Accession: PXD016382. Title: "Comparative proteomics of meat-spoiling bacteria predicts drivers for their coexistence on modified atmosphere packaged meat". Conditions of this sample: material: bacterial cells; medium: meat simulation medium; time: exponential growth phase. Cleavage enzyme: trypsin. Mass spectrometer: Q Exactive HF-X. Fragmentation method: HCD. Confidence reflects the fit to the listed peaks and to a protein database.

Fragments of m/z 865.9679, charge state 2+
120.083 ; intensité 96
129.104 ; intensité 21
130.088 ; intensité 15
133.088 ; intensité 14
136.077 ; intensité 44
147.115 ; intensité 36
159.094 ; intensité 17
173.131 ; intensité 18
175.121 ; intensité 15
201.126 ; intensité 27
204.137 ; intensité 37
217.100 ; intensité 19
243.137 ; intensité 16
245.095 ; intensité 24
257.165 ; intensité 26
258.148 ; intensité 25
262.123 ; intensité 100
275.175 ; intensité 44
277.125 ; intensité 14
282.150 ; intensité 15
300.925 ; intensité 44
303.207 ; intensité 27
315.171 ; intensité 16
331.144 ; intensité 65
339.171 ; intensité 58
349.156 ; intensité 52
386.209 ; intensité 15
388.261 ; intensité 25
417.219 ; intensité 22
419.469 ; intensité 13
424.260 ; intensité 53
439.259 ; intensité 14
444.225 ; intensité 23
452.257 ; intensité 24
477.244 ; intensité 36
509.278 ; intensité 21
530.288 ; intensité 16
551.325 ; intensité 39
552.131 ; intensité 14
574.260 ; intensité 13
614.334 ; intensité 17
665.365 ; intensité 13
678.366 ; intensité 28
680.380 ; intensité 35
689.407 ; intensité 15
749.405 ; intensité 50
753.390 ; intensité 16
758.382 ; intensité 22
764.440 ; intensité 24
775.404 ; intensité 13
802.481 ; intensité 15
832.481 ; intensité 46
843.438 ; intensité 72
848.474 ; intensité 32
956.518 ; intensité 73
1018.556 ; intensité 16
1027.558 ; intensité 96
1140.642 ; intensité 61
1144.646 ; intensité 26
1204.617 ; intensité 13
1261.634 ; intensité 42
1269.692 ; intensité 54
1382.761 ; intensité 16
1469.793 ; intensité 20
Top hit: FNSLELALYEYIQK
How sure: 0.99
Alternatives: -
Precursor error: +16.5 ppm
Cleavages seen: 12 of 13
From protein: MurR/RpiR family transcriptional regulator (BTBSAS_20054, A0A1D2K6E9)
Residues: 10-23
Species: Brochothrix thermosphacta
Observed mass: 1729.921 Da
Residues the ladder does not order: F1-N2
Annotated peaks: 120.083 imm F, 129.104 y1-H2O, 130.088 y1-NH3, 136.077 imm Y, 147.115 y1, 173.131 internal SL-CO, 201.126 internal SL, 243.137 internal LE, 245.095 b2-NH3, 257.165 y2-H2O, 258.148 y2-NH3, 262.123 b2, 275.175 y2, 315.171 internal NSL, 331.144 b3-H2O, 349.156 b3, 388.261 y3, 444.225 b4-H2O, 477.244 internal ALYE, 551.325 y4, 574.260 b5-NH3, 680.380 y5, 758.382 b7-NH3, 775.404 b7, 843.438 y6, 956.518 y7, 1027.558 y8, 1140.642 y9, 1269.692 y10, 1382.761 y11, 1469.793 y12